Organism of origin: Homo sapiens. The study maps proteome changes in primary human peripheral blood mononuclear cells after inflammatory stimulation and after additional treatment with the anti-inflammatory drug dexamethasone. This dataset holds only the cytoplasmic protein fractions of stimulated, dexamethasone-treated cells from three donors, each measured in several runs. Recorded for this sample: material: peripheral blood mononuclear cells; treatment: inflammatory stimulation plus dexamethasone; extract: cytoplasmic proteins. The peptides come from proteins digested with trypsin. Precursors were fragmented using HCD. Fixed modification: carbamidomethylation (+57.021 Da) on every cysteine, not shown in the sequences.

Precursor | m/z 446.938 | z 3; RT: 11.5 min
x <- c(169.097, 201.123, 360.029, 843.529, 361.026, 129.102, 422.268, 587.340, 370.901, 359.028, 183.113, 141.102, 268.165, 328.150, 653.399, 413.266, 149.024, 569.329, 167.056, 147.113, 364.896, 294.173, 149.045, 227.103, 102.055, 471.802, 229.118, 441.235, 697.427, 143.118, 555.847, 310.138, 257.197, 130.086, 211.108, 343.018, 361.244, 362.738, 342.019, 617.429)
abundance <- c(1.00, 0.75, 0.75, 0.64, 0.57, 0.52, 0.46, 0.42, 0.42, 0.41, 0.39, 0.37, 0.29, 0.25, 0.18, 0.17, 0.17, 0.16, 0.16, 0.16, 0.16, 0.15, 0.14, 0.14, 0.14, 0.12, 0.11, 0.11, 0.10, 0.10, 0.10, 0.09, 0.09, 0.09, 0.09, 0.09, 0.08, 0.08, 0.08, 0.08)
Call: EVPAVPETLKKK (0.90)
Calculated monoisotopic mass: 1337.7919 Da
Intensity explained: 48%
Annotated peaks:
- y1, 147.113
- y5, 617.429
- y7, 843.529
- y7++, 422.268
- y8++, 471.802
- y10++, 555.847
- y10+++, 370.901
- b2, 229.118
- y1-H2O, 129.102
- y1-NH3, 130.086
- y2-H2O, 257.197
- y7-H2O++, 413.266
- b2-H2O, 211.108
- a1, 102.055
- a2, 201.123
- int(VPA), 268.165
- int(PET-H2O), 310.138
- int(PET), 328.150
- int(PETL), 441.235
- int(PETLK), 569.329
- int(PETLKK), 697.427